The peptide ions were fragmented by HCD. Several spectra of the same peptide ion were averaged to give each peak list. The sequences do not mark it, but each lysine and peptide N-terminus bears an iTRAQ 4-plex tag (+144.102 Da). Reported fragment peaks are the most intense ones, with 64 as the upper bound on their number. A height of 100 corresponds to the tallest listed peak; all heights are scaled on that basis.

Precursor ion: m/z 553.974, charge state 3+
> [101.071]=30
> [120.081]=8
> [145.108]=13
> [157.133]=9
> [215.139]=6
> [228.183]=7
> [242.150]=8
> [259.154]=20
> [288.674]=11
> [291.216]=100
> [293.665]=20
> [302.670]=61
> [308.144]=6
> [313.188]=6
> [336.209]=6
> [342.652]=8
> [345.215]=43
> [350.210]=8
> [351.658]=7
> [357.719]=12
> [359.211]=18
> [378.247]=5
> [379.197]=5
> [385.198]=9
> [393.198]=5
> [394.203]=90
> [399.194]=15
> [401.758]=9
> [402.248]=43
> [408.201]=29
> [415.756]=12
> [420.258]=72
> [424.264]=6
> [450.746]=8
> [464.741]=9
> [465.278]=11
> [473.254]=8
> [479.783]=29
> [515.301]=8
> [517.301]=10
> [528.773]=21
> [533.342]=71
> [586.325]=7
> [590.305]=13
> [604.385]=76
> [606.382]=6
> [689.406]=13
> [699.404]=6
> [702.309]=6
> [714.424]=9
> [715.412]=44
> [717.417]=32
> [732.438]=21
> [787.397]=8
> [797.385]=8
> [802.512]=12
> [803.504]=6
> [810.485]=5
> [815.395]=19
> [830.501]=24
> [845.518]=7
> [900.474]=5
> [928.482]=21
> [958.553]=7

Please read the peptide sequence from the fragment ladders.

Precursor m/z = 553.974, charge = 3+, neutral mass = 1658.900 Da.

Starting from water plus a proton (19.018), the y series reads from the C-terminus:
y1 291.216: +272.198 = K(+144.10)
y2 420.258: +129.042 = E
y3 533.342: +113.084 = L/I
y4 604.385: +71.043 = A
y5 732.438: +128.053 = Q
y6 845.518: +113.080 = L/I
What remains between the final y ion and the whole peptide (MH+)? 814.39 = a gap that this step does not resolve

b ions: N-terminus first, starting mass one proton (1.007):
b? 702.309: +701.302 = a gap that this step does not resolve
b? 815.395: +113.086 = L/I
b? 928.482: +113.087 = L/I

Result: <gap 701.302>LLQALEK, incomplete where a mass is shown. I and L are not distinguished.

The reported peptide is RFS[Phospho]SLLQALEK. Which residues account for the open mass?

701.302 Da is [iTRAQ4plex]-RFS[Phospho]S, whose residues add up to 701.302.
The whole peptide comes to 1658.900 Da, against 1658.900 measured.

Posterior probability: 0.98
Explained peaks: immonium Q (101.071), immonium F (120.081), tag ion (145.108), int LQ (242.150), b3-H3PO4^2 (259.154), y1 (291.216), b4-H3PO4^2 (302.670), b3^2 (308.144), int LQA (313.188), b4-H2O^2 (342.652), b4^2 (351.658), y5-H2O^2 (357.719), b5-H3PO4^2 (359.211), b5-H2O^2 (399.194), y2-H2O (402.248), b5^2 (408.201), b6-H3PO4^2 (415.756), y2 (420.258), b6^2 (464.741), b7-H3PO4^2 (479.783), b8-H3PO4^2 (515.301), b3-H3PO4 (517.301), b7^2 (528.773), y3 (533.342), y4 (604.385), b4 (702.309), y5-H2O (714.424), y5-NH3 (715.412), b5-H3PO4 (717.417), y5 (732.438), a5 (787.397), b5-H2O (797.385), b5 (815.395), b6-H3PO4 (830.501), y6 (845.518), a6 (900.474), b6 (928.482), b7-H3PO4 (958.553)